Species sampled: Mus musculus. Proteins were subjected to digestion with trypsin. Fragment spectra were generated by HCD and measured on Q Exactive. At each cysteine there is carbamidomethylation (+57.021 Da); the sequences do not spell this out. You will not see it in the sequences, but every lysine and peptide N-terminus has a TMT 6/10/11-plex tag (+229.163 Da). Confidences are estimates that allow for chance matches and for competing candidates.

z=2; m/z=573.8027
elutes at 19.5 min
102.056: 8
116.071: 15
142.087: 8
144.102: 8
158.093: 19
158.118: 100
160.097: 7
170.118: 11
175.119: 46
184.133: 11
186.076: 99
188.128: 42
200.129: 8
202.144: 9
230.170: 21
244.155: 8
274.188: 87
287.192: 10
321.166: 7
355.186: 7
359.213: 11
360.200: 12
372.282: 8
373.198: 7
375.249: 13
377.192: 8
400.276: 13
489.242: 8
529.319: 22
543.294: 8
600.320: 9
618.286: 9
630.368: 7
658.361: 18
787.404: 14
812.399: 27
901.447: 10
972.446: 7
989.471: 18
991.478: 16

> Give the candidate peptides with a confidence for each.
GLEEENAR
Match probability: 99%
Not ruled out: nothing close

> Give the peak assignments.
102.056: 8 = imm. E
116.071: 15 = unassigned
142.087: 8 = unassigned
144.102: 8 = unassigned
158.093: 19 = y1-NH3
158.118: 100 = unassigned
160.097: 7 = unassigned
170.118: 11 = unassigned
175.119: 46 = y1
184.133: 11 = unassigned
186.076: 99 = unassigned
188.128: 42 = unassigned
200.129: 8 = unassigned
202.144: 9 = unassigned
230.170: 21 = cleaved tag
244.155: 8 = unassigned
274.188: 87 = unassigned
287.192: 10 = b1
321.166: 7 = unassigned
355.186: 7 = unassigned
359.213: 11 = unassigned
360.200: 12 = y3
372.282: 8 = a2
373.198: 7 = unassigned
375.249: 13 = unassigned
377.192: 8 = unassigned
400.276: 13 = b2
489.242: 8 = y4
529.319: 22 = b3
543.294: 8 = unassigned
600.320: 9 = unassigned
618.286: 9 = y5
630.368: 7 = a4
658.361: 18 = b4
787.404: 14 = b5
812.399: 27 = unassigned
901.447: 10 = b6
972.446: 7 = unassigned
989.471: 18 = unassigned
991.478: 16 = unassigned

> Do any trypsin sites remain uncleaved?
Zero missed sites.

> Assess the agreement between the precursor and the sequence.
m/z (calc) = 573.8013; error = +2.5 ppm.